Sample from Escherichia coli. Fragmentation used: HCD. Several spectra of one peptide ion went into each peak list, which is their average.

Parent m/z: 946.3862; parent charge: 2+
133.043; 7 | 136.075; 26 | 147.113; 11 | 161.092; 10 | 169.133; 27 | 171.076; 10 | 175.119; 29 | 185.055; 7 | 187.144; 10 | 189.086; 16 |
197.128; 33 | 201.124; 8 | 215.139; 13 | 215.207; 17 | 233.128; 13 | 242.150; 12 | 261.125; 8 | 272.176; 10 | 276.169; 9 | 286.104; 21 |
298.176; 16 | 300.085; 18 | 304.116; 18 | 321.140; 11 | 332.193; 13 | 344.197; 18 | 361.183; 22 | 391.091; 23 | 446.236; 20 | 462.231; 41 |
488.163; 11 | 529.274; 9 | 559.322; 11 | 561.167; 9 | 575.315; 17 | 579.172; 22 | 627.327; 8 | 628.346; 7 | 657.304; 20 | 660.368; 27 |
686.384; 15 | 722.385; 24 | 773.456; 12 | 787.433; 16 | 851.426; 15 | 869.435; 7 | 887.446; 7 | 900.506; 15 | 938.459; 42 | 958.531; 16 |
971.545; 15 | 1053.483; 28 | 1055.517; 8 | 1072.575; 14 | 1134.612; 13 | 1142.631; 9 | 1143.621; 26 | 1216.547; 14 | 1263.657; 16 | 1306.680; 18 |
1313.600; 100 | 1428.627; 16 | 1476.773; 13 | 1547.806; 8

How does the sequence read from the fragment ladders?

For precursor m/z 946.3862 and charge 2+: neutral mass 1890.758 Da.

Beginning at water plus a proton (19.018), read the y ions from the C-terminus:
y1 175.119: +156.101 = R
y ion 361.183: +186.064 = tentatively W, or A + D, or E + G, order unknown
y ion 462.231: +101.048 = T
y ion 575.315: +113.084 = L/I
y ion 722.385: +147.070 = F
y ion 851.426: +129.041 = E
y ion 938.459: +87.033 = S
y ion 1053.483: +115.024 = D
y ion 1216.547: +163.064 = Y
y ion 1313.600: +97.053 = P
y ion 1428.627: +115.027 = D
Difference between MH+ and the last y ion: 463.14 = an unresolved gap

Stepping through the b ions from the N-terminus, beginning from a proton (1.007):
b2 189.086: +188.079 = tentatively G + M, or S + T, order unknown
b3 304.116: +115.030 = D
b ion 579.172: +275.056 = an unresolved gap

Between the cleavages of b 304.116 and y 1428.627, by the precursor mass: 160.03 = tentatively C + G, order unknown

What the steps support is <gap 188.079>D<gap 160.03>DPYDSEFLT<gap 186.064>R; they leave the rest open. Read L as L or I.

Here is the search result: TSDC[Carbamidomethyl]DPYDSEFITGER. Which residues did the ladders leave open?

188.079 Da is TS, whose residues add up to 188.080.
160.03 Da is C[Carbamidomethyl], whose residues add up to 160.031.
186.064 Da is GE, whose residues add up to 186.064.
The whole peptide comes to 1890.758 Da, against 1890.758 measured.

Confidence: very strong, 99%
Marked peaks:
133.04: Imm-C(cam)
136.08: Imm-Y
161.09: a2
171.08: b2-H2O
175.12: y1
187.14: internal-IT-CO
189.09: b2
197.13: internal-IT-H2O
215.14: internal-IT
233.13: internal-PY-CO
261.13: internal-PY
286.10: b3-H2O
304.12: b3
361.18: y3
391.09: internal-DC[Carbamidomethyl]D
462.23: y4
561.17: b5-H2O
575.32: y5
579.17: b5
657.30: y11^2
722.39: y6
851.43: y7
938.46: y8
1053.48: y9
1216.55: y10
1313.60: y11
1428.63: y12